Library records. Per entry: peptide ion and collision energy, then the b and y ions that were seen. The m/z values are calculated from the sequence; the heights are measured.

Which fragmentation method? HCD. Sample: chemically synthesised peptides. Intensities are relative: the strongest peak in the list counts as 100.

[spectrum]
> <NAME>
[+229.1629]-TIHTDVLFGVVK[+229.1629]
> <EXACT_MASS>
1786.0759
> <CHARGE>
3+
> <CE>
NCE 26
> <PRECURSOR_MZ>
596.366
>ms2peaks
• 448.756; 100 b6 2+
• 505.298; 78 b7 2+
• 631.434; 72 y4
• 475.344; 53 y2
• 399.221; 48 b5 2+
• 607.343; 48 b9 2+
• 778.502; 48 y5
• 376.276; 25 y1
• 578.832; 19 b8 2+
• 574.413; 17 y3
• 656.877; 13 b10 2+
• 891.586; 11 y6
• 1009.588; 7 b7
• 896.504; 6 b6
• 581.361; 4 b3
• 797.435; 4 b5
• 341.708; 3 b4 2+
• 389.755; 3 y5 2+
• 706.411; 3 b11 2+
• 291.184; 2 b3 2+
• 444.302; 2 b2
• 990.655; 2 y7
• 446.297; 1 y6 2+
• 1105.682; 1 y8

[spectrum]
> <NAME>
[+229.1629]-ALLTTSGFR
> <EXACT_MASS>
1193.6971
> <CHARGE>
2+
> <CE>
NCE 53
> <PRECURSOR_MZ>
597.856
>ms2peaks
• 301.207; 100 b1
• 414.291; 95 b2
• 175.119; 63 y1
• 527.375; 38 b3
• 628.423; 11 b4
• 466.241; 7 y4
• 379.209; 6 y3
• 322.187; 5 y2
• 567.289; 3 y5
• 668.336; 3 y6
• 729.471; 2 b5
• 781.420; 2 y7

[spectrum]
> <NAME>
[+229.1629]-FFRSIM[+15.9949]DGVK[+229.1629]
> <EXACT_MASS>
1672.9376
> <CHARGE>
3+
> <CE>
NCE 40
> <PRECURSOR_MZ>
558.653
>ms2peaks
• 532.366; 100 y3
• 376.276; 91 y1
• 647.393; 30 y4
• 340.708; 26 b3 2+
• 377.239; 20 b1
• 524.307; 19 b2
• 475.344; 13 y2
• 1297.714; 12 y9
• 384.224; 9 b4 2+
• 571.797; 4 b7 2+
• 440.766; 3 b5 2+
• 680.408; 3 b3
• 794.428; 3 y5
• 767.440; 2 b4
• 880.524; 2 b5

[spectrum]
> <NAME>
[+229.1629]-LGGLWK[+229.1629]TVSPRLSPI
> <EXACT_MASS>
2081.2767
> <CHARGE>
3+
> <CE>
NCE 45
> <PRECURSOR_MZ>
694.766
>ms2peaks
• 229.155; 100 y2
• 570.381; 54 b4
• 457.297; 49 b3
• 657.421; 44 b8 2+
• 557.363; 41 b6 2+
• 343.254; 39 b1
• 607.887; 39 b7 2+
• 700.937; 32 b9 2+
• 682.425; 31 y6
• 400.276; 26 b2
• 969.573; 24 y9
• 769.457; 23 y7
• 756.461; 20 b5
• 870.522; 14 y14 2+
• 868.525; 12 y8
• 316.187; 11 y3
• 927.572; 9 b13 2+
• 663.919; 7 y10 2+
• 749.463; 7 b10 2+
• 132.102; 6 y1

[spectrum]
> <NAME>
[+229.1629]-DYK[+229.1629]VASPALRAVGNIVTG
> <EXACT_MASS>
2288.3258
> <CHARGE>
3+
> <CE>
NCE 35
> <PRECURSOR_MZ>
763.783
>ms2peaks
• 951.054; 100 b14 2+
• 1007.596; 53 b15 2+
• 177.087; 39 y2
• 518.316; 26 b5 2+
• 561.832; 26 b6 2+
• 1057.130; 22 b16 2+
• 345.197; 17 b1
• 482.797; 16 b4 2+
• 973.075; 15 y17 2+
• 1167.684; 12 y12
• 645.877; 11 b8 2+
• 433.263; 9 b3 2+
• 999.595; 8 y10
• 964.587; 6 b4
• 1254.716; 6 y13
• 702.419; 5 b9 2+
• 780.469; 5 b10 2+
• 865.518; 5 b3
• 1035.624; 5 b5
• 1325.754; 5 y14
• 276.155; 4 y3

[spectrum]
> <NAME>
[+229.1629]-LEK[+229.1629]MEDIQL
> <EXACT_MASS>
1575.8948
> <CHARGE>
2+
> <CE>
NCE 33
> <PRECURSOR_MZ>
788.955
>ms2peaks
• 602.836; 100 b6 2+
• 723.407; 51 b8 2+
• 659.378; 27 b7 2+
• 545.323; 9 b5 2+
• 1204.665; 6 b6
• 472.297; 4 b2
• 260.160; 3 y2
• 343.254; 3 b1
• 480.801; 3 b4 2+
• 1317.749; 3 b7
• 1105.612; 2 y7
• 1234.655; 2 y8
• 1089.638; 1 b5

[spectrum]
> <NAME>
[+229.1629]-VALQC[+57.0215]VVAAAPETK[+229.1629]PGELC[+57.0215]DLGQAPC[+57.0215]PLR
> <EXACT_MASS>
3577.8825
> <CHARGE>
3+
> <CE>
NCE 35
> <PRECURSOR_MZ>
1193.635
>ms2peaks
• 1011.540; 100 y9
• 400.276; 87 b2
• 1184.104; 76 y19 2+
• 329.239; 74 b1
• 900.517; 74 b6
• 513.360; 71 b3
• 999.586; 68 b7
• 1070.623; 68 b8
• 1682.799; 68 y15
• 801.449; 66 b5
• 641.418; 63 b4
• 1212.697; 63 b10
• 1141.660; 61 b9
• 949.053; 53 b14 2+
• 1219.622; 26 y20 2+
• 175.119; 24 y1
• 898.456; 24 y8
• 1071.056; 24 y17 2+
• 1290.659; 21 y22 2+
• 1399.682; 21 y12
• 713.376; 18 y6
• 1020.532; 18 y16 2+
• 1255.141; 18 y21 2+
• 1286.598; 18 y11
• 1340.193; 16 y23 2+
• 385.256; 13 y3
• 1126.567; 13 y10
• 1284.682; 13 b20 2+
• 1090.611; 11 b17 2+
• 1469.743; 11 y25 2+
• 841.903; 8 y15 2+
• 997.579; 8 b15 2+
• 1389.728; 5 y24 2+
• 1433.764; 5 b23 2+
• 1528.725; 5 y13
• 1585.746; 5 y14
• 1625.833; 5 y28 2+
• 545.286; 3 y4
• 1026.090; 3 b16 2+
• 1135.577; 3 y18 2+
• 1438.793; 3 b12
• 1539.840; 3 b13

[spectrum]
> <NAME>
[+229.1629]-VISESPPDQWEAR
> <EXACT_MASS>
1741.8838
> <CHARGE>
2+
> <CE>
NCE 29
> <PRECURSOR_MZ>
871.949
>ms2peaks
• 689.337; 100 y5
• 1054.562; 82 b8
• 329.239; 73 b1
• 745.429; 69 b5
• 998.469; 61 y8
• 1414.660; 52 y12
• 1301.576; 48 y11
• 658.397; 45 b4
• 442.323; 40 b2
• 1085.501; 40 y9
• 246.156; 33 y2
• 1497.742; 23 b11
• 175.119; 17 y1
• 529.355; 17 b3
• 1214.544; 11 y10
• 1568.779; 9 b12
• 901.416; 8 y7
• 1182.620; 8 b9
• 375.199; 3 y3

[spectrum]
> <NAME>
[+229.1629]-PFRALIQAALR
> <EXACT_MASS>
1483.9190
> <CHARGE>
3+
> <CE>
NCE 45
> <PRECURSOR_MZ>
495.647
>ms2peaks
• 175.119; 100 y1
• 528.332; 79 b7 2+
• 558.336; 45 y5
• 430.277; 32 y4
• 671.420; 31 y6
• 315.700; 27 b3 2+
• 563.850; 27 b8 2+
• 855.541; 25 y8
• 464.303; 23 b6 2+
• 474.291; 23 b2
• 407.760; 18 b5 2+
• 784.504; 16 y7
• 359.240; 13 y3
• 599.369; 11 b9 2+
• 288.203; 10 y2
• 351.218; 8 b4 2+
• 814.514; 4 b5
• 927.598; 4 b6
• 506.325; 3 y9 2+
• 579.859; 3 y10 2+
• 1055.656; 3 b7
• 327.223; 2 b1
• 630.393; 2 b3
• 701.430; 2 b4

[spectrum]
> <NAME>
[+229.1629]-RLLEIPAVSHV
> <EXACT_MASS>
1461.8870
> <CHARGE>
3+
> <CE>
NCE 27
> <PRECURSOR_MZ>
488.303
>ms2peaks
• 604.882; 100 b9 2+
• 561.366; 34 b8 2+
• 511.832; 18 b7 2+
• 255.145; 16 y2
• 342.177; 7 y3
• 371.245; 7 b4 2+
• 427.787; 7 b5 2+
• 609.336; 7 y6
• 305.171; 6 y6 2+
• 476.313; 6 b6 2+
• 673.411; 5 b10 2+
• 854.566; 3 b5
• 1022.656; 2 b7
• 118.086; 1 y1
• 722.420; 1 y7

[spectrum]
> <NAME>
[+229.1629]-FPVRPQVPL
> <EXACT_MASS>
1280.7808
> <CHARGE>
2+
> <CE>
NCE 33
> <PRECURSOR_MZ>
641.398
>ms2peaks
• 905.557; 100 y8
• 377.239; 96 b1
• 229.155; 81 y2
• 527.324; 41 b7 2+
• 1053.641; 24 b7
• 477.790; 17 b6 2+
• 575.850; 15 b8 2+
• 365.234; 11 b4 2+
• 729.461; 10 b4
• 553.334; 7 y5
• 573.360; 7 b3
• 328.223; 6 y3
• 413.760; 4 b5 2+
• 709.436; 3 y6
• 474.291; 2 b2
• 808.504; 2 y7

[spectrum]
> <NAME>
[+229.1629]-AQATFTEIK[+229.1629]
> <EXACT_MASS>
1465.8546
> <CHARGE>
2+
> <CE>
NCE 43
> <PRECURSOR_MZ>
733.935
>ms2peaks
• 301.207; 100 b1
• 429.266; 87 b2
• 376.276; 83 y1
• 500.303; 43 b3
• 489.360; 40 y2
• 601.351; 34 b4
• 748.419; 15 b5
• 978.509; 15 b7
• 719.450; 14 y4
• 618.402; 13 y3
• 849.467; 12 b6
• 866.518; 8 y5
• 967.566; 6 y6
• 1038.603; 5 y7
• 1091.593; 3 b8
• 1166.662; 2 y8

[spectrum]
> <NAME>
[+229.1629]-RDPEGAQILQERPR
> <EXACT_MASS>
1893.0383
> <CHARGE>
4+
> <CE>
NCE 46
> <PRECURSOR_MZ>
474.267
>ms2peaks
• 492.259; 100 b7 2+
• 193.639; 85 b1 2+
• 251.153; 85 b2 2+
• 272.172; 67 y2
• 392.711; 61 b5 2+
• 175.119; 56 y1
• 428.230; 55 b6 2+
• 501.298; 32 b2
• 364.200; 24 b4 2+
• 855.452; 21 b6
• 983.511; 19 b7
• 685.374; 17 y5
• 798.458; 17 y6
• 584.333; 16 y10 2+
• 399.733; 15 y6 2+
• 386.271; 13 b1
• 784.415; 13 b5
• 456.275; 12 y7 2+
• 214.640; 11 y3 2+
• 697.381; 9 y12 2+
• 343.191; 8 y5 2+
• 557.315; 8 y4
• 648.855; 7 y11 2+
• 299.679; 6 b3 2+
• 727.394; 6 b4
• 520.304; 5 y8 2+
• 911.542; 5 y7
• 279.161; 4 y4 2+
• 555.823; 4 y9 2+
• 605.343; 4 b9 2+
• 229.130; 3 y5 3+
• 548.801; 3 b8 2+
• 598.351; 2 b3
• 1167.659; 2 y10

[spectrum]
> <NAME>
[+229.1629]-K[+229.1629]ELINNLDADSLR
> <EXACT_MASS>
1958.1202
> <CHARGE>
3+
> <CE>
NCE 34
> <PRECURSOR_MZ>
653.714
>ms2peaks
• 699.922; 100 b8 2+
• 375.235; 89 y3
• 792.953; 75 b10 2+
• 585.866; 72 b6 2+
• 415.281; 68 b3 2+
• 358.739; 64 b2 2+
• 561.299; 56 y5
• 471.823; 46 b4 2+
• 175.119; 43 y1
• 528.845; 42 b5 2+
• 676.326; 32 y6
• 642.408; 30 b7 2+
• 1017.496; 21 y9
• 836.470; 14 b11 2+
• 735.440; 13 b9 2+
• 789.410; 13 y7
• 1130.580; 11 y10
• 893.012; 10 b12 2+
• 294.218; 6 b1 2+
• 716.471; 6 b2
• 829.555; 6 b3
• 490.262; 5 y4
• 942.639; 5 b4
• 288.203; 4 y2
• 1372.707; 2 y12